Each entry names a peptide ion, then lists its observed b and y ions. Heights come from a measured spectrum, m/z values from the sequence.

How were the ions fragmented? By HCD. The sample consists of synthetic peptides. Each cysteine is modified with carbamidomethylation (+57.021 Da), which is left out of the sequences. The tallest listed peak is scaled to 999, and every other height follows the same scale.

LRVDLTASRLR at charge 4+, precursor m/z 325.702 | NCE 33
135.600 → 5 (b2++)
175.119 → 513 (y1+)
222.656 → 18 (y3++)
242.648 → 59 (b4++)
266.172 → 140 (y4++)
270.192 → 342 (b2+)
288.203 → 126 (y2+)
299.190 → 3 (b5++)
301.690 → 728 (y5++)
344.205 → 42 (y9+++)
349.713 → 6 (b6++)
352.214 → 999 (y6++)
369.261 → 108 (b3+)
375.896 → 4 (b10+++)
396.239 → 135 (y10+++)
408.756 → 221 (y7++)
428.748 → 3 (b8++)
444.304 → 6 (y3+)
466.270 → 76 (y8++)
484.288 → 821 (b4+)
506.799 → 12 (b9++)
515.804 → 20 (y9++)
531.336 → 32 (y4+)
597.372 → 40 (b5+)
602.373 → 21 (y5+)
703.421 → 12 (y6+)

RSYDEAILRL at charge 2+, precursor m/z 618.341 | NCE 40
132.102 → 51 (y1+)
244.140 → 74 (b2+)
288.203 → 130 (y2+)
326.140 → 21 (b5++)
361.659 → 25 (b6++)
401.287 → 80 (y3+)
407.204 → 86 (b3+)
514.371 → 70 (y4+)
522.231 → 999 (b4+)
552.793 → 267 (b9++)
585.408 → 244 (y5+)
651.273 → 563 (b5+)
714.451 → 644 (y6+)
722.310 → 963 (b6+)
829.478 → 188 (y7+)
835.394 → 648 (b7+)
948.479 → 315 (b8+)
992.541 → 151 (y8+)
1079.573 → 287 (y9+)

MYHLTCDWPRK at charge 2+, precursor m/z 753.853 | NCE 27
295.111 → 31 (b2+)
400.267 → 160 (y3+)
432.170 → 639 (b3+)
545.254 → 193 (b4+)
586.346 → 473 (y4+)
606.801 → 999 (y9++)
646.302 → 79 (b5+)
680.800 → 69 (b10++)
688.332 → 192 (y10++)
701.373 → 69 (y5+)
861.404 → 130 (y6+)
921.359 → 258 (b7+)
962.451 → 586 (y7+)
1075.535 → 454 (y8+)
1107.439 → 61 (b8+)
1212.594 → 99 (y9+)

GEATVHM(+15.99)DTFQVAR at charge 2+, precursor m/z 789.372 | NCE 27
175.119 → 154 (y1+)
187.071 → 105 (b2+)
246.156 → 129 (y2+)
258.108 → 161 (b3+)
345.224 → 73 (y3+)
359.156 → 225 (b4+)
458.225 → 106 (b5+)
473.283 → 58 (y4+)
560.764 → 999 (y9++)
595.283 → 344 (b6+)
610.298 → 290 (y10++)
617.264 → 16 (b11++)
620.352 → 88 (y5+)
660.822 → 331 (y11++)
696.340 → 509 (y12++)
721.399 → 267 (y6+)
742.319 → 103 (b7+)
760.862 → 136 (y13++)
836.426 → 330 (y7+)
857.346 → 83 (b8+)
958.393 → 32 (b9+)
983.461 → 354 (y8+)
1105.462 → 34 (b10+)
1120.520 → 670 (y9+)
1219.589 → 105 (y10+)
1320.636 → 29 (y11+)
1332.589 → 53 (b12+)
1391.674 → 9 (y12+)
1403.626 → 44 (b13+)

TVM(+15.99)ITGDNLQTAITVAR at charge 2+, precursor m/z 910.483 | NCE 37
175.119 → 330 (y1+)
201.123 → 460 (b2+)
246.156 → 217 (y2+)
345.224 → 145 (y3+)
348.159 → 749 (b3+)
446.272 → 479 (y4+)
461.243 → 61 (b4+)
559.356 → 177 (y5+)
630.393 → 227 (y6+)
731.441 → 413 (y7+)
859.500 → 515 (y8+)
972.584 → 272 (y9+)
1086.627 → 605 (y10+)
1201.654 → 191 (y11+)
1258.675 → 868 (y12+)
1359.723 → 999 (y13+)
1472.807 → 365 (y14+)

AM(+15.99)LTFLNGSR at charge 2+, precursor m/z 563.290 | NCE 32
175.119 → 275 (y1+)
219.080 → 580 (b2+)
262.151 → 20 (y2+)
319.172 → 73 (y3+)
332.164 → 106 (b3+)
433.212 → 229 (b4+)
433.215 → 229 (y4+)
546.299 → 286 (y5+)
693.364 → 497 (b6+)
693.368 → 497 (y6+)
794.416 → 798 (y7+)
864.428 → 19 (b8+)
907.500 → 999 (y8+)

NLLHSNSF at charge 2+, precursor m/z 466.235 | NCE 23
166.086 → 999 (y1+)
228.134 → 399 (b2+)
253.118 → 369 (y2+)
340.180 → 46 (b6++)
341.218 → 57 (b3+)
352.672 → 37 (y6++)
383.696 → 177 (b7++)
409.214 → 84 (y7++)
454.193 → 48 (y4+)
478.277 → 82 (b4+)
565.309 → 41 (b5+)
591.252 → 142 (y5+)
679.352 → 242 (b6+)
704.336 → 993 (y6+)
766.384 → 844 (b7+)
817.420 → 78 (y7+)

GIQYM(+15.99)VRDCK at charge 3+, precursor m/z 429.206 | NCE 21
147.113 → 7 (y1+)
171.113 → 136 (b2+)
289.639 → 9 (y4++)
299.171 → 31 (b3+)
307.143 → 117 (y2+)
339.174 → 13 (y5++)
412.691 → 26 (y6++)
490.237 → 2 (b8++)
494.223 → 367 (y7++)
558.252 → 999 (y8++)
578.271 → 8 (y4+)
614.794 → 1 (y9++)
677.340 → 7 (y5+)
824.375 → 10 (y6+)

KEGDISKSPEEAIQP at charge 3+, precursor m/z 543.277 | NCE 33
116.071 → 999 (y1+)
244.129 → 50 (y2+)
258.145 → 33 (b2+)
315.166 → 17 (b3+)
430.193 → 73 (b4+)
536.269 → 77 (b10++)
543.277 → 188 (b5+)
600.791 → 164 (b11++)
630.309 → 71 (b6+)
636.309 → 543 (b12++)
657.333 → 18 (y12++)
692.851 → 143 (b13++)
756.881 → 37 (b14++)
845.436 → 43 (b8+)
1071.532 → 19 (b10+)
1271.611 → 23 (b12+)

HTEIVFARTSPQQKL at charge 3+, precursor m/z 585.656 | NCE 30
132.102 → 70 (y1+)
239.114 → 440 (b2+)
260.197 → 393 (y2+)
290.658 → 19 (b5++)
368.156 → 77 (b3+)
388.255 → 68 (y3+)
477.761 → 64 (b8++)
481.241 → 173 (b4+)
514.796 → 12 (y9++)
528.285 → 23 (b9++)
571.801 → 443 (b10++)
580.309 → 999 (b5+)
588.330 → 29 (y10++)
613.367 → 68 (y5+)
620.328 → 58 (b11++)
637.864 → 62 (y11++)
684.357 → 725 (b12++)
694.406 → 60 (y12++)
700.399 → 15 (y6+)
727.377 → 34 (b6+)
748.386 → 531 (b13++)
758.928 → 261 (y13++)
798.414 → 17 (b7+)
801.446 → 83 (y7+)
809.452 → 415 (y14++)
812.434 → 56 (b14++)
1028.585 → 20 (y9+)
1142.595 → 25 (b10+)
1175.653 → 28 (y10+)
1274.722 → 23 (y11+)
1367.707 → 35 (b12+)